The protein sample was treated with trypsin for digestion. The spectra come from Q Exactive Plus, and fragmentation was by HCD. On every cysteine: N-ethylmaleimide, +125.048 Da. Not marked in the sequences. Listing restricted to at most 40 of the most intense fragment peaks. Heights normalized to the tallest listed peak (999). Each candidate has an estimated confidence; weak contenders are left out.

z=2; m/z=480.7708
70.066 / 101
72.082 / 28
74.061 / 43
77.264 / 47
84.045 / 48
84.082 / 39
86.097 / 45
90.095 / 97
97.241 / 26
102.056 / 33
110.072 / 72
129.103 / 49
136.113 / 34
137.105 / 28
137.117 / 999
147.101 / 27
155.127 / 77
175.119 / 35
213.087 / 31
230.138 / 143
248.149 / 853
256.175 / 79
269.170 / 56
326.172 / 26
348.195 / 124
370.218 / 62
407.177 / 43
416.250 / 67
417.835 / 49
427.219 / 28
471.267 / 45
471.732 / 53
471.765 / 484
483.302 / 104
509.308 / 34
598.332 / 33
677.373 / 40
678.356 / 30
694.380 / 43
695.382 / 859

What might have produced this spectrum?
{"EK[Label:13C(6)15N(2)]PDLTNK[Label:13C(6)15N(2)]": "almost certain"}

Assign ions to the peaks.
* 155.127 = y1
* 269.170 = y2
* 370.218 = y3
* 483.302 = y4
* 598.332 = y5
* 695.382 = y6
* 348.195 = y6 2+
* 416.250 = y7 2+
* 137.117 = y1-H2O
* 677.373 = y6-H2O
* 678.356 = y6-NH3
* 248.149 = b2-H2O
* 102.056 = a1
* 471.765 = prec-H2O 2+
* 213.087 = PD internal
* 326.172 = PDL internal
* 427.219 = PDLT internal
* 70.066 = Imm-P
* 74.061 = Imm-T
* 84.045 = Imm-E-H2O
* 86.097 = Imm-L/I